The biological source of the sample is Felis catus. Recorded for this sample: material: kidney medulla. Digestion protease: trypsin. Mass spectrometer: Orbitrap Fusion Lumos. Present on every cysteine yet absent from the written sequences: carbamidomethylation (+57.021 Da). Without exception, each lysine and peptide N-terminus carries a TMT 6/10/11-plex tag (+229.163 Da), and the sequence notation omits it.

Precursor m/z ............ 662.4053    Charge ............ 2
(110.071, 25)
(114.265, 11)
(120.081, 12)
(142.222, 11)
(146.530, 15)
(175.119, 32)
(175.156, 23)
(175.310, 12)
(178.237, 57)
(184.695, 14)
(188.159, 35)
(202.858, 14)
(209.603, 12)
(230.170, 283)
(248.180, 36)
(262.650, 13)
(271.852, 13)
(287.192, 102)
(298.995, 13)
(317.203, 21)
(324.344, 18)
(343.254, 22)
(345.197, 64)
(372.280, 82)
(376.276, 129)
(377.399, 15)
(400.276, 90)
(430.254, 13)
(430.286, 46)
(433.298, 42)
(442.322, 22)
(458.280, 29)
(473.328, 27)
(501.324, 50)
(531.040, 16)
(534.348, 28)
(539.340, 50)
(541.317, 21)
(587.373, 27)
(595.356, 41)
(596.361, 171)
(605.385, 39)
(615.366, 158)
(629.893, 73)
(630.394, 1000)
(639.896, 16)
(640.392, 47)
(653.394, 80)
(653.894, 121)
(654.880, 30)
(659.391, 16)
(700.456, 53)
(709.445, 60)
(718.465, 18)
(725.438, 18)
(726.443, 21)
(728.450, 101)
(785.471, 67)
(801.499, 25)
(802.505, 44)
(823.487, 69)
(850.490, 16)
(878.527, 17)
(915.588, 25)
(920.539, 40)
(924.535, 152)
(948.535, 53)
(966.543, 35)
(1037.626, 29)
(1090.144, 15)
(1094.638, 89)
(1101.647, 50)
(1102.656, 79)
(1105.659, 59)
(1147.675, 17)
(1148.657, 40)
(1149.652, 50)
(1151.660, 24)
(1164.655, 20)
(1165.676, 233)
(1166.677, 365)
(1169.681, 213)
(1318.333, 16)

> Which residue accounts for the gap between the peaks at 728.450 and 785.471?
The spacing of 57.021 matches glycine (G), whose residue mass is 57.021.

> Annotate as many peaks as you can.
[(376.276, "y_1"), (539.340, "y_2"), (596.361, "y_3"), (709.445, "y_4"), (823.487, "y_5"), (924.535, "y_6"), (1037.626, "y_7"), (287.192, "b_1"), (400.276, "b_2"), (501.324, "b_3"), (615.366, "b_4"), (728.450, "b_5"), (785.471, "b_6"), (948.535, "b_7"), (372.280, "a_2"), (473.328, "a_3"), (587.373, "a_4"), (700.456, "a_5"), (920.539, "a_7"), (653.394, "precursor-H2O^2+"), (653.894, "precursor-NH3^2+"), (230.170, "intact tag")]

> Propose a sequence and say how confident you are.
GITNLGYK
Est. probability: 99%
Other possibilities: none

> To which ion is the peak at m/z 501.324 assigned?
At m/z 501.324: b_3, corresponding to the first 3 residues (GIT), charge 1+.